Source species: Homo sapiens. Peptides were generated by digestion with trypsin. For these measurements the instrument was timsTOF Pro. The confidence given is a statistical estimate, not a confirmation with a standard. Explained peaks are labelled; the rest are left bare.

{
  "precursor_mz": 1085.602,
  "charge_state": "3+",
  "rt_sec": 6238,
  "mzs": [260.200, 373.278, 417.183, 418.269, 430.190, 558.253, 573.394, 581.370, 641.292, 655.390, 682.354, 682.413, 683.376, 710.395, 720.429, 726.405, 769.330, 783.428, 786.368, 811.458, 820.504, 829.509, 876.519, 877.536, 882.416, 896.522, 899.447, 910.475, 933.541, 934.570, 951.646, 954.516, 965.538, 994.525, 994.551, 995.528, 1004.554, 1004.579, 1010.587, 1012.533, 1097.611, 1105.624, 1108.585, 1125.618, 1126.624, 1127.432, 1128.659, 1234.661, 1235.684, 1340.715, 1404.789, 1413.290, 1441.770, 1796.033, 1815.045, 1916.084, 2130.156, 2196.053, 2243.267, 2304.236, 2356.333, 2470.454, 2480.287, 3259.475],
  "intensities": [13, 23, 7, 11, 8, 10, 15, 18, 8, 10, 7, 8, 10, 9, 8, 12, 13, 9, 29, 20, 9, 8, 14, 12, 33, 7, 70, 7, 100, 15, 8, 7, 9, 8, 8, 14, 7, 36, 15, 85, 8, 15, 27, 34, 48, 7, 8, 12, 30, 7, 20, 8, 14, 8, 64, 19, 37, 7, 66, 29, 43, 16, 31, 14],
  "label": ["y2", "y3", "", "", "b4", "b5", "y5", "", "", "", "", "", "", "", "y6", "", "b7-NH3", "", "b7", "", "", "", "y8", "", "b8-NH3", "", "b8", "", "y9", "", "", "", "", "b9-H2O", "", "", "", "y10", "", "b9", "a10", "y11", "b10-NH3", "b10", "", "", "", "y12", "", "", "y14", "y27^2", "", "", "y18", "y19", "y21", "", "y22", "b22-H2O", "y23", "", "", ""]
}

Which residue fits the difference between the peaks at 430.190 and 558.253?
The gap equals 128.063 and corresponds to glutamine (Q), which has a residue mass of 128.059.

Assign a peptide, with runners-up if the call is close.
SENVQDLLLLDVTPLSLGIETAGGVM(ox)TVLIK
Confidence in the match: near certain, 99%

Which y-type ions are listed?
y2, y3, y5, y6, y8, y9, y10, y11, y12, y14, y18, y19, y21, y22, y23 and y27.

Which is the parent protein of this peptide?
Heat shock cognate 71 kDa protein (HSPA8, P11142), residues 385 to 415.

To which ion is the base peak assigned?
Peak at m/z 933.541, assigned y9: the last 9 residues (GGVMTVLIK), charge 1+.

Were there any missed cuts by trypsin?
Zero.